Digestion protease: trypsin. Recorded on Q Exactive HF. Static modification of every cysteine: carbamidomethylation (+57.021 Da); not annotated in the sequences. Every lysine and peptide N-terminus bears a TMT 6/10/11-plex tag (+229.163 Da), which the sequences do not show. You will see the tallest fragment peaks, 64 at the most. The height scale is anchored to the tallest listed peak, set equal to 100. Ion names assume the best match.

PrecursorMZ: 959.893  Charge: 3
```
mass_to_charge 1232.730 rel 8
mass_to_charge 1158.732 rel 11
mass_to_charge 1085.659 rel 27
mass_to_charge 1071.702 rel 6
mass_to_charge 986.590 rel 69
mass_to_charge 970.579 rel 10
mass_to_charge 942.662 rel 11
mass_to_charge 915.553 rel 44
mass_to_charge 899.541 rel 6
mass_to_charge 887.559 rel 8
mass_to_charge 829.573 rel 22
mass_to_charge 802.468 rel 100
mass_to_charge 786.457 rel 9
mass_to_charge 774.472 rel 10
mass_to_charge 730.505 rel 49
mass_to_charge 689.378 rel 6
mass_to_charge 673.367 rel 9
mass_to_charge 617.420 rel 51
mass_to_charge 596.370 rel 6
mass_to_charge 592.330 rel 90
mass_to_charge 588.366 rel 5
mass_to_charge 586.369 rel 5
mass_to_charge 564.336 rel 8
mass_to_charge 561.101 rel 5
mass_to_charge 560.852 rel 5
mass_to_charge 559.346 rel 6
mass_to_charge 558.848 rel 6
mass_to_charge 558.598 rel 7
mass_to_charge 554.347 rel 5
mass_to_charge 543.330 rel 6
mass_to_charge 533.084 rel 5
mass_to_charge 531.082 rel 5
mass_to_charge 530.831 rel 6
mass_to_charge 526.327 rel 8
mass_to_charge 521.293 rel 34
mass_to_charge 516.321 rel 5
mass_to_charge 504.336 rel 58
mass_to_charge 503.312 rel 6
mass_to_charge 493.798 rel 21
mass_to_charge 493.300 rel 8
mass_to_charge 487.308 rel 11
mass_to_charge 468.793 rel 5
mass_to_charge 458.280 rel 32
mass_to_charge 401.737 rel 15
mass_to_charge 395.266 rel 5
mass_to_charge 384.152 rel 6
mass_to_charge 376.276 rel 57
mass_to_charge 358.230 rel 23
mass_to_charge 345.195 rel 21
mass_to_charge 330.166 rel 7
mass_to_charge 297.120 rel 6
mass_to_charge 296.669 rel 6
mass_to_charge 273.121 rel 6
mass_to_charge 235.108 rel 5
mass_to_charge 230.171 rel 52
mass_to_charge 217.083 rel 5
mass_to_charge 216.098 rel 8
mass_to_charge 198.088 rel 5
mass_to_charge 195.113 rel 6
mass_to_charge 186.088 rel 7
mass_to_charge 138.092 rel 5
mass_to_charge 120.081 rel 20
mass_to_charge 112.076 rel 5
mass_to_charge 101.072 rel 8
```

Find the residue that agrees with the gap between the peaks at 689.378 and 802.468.
Here the gap is 113.090, a match for leucine or isoleucine (L/I) with its residue mass of 113.084.

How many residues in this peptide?
The peptide has 22 residues.

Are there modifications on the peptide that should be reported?
No modifications to list.

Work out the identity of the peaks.
802.468 (b5+); 592.330 (b3+); 986.590 (b7+); 504.336 (y2+); 376.276 (y1+); 230.171 (intact tag); 617.420 (y3+); 730.505 (y4+); 915.553 (b6+); 521.293 (b2+); 1085.659 (b8+); 358.230 (b1+); 829.573 (y5+); 120.081 (imm. F); 942.662 (y6+); 487.308 (y2-NH3+); 1158.732 (y8+); 774.472 (a5+); 786.457 (y20+++); 564.336 (a3+); 493.300 (a2+); 1232.730 (b9+); 216.098 (int(SQ)); 101.072 (imm. Q); 887.559 (a6+); 330.166 (int(SEL)); 186.088 (int(QG)); 1071.702 (y7+); 273.121 (int(SQG)); 689.378 (b4+); 235.108 (int(YA)); 217.083 (int(SE)); 395.266 (int(APLL)); 198.088 (int(SQ-H2O))

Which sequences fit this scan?
1. QYAPLLAVFSSQGQSELVLLQK (high, 99%)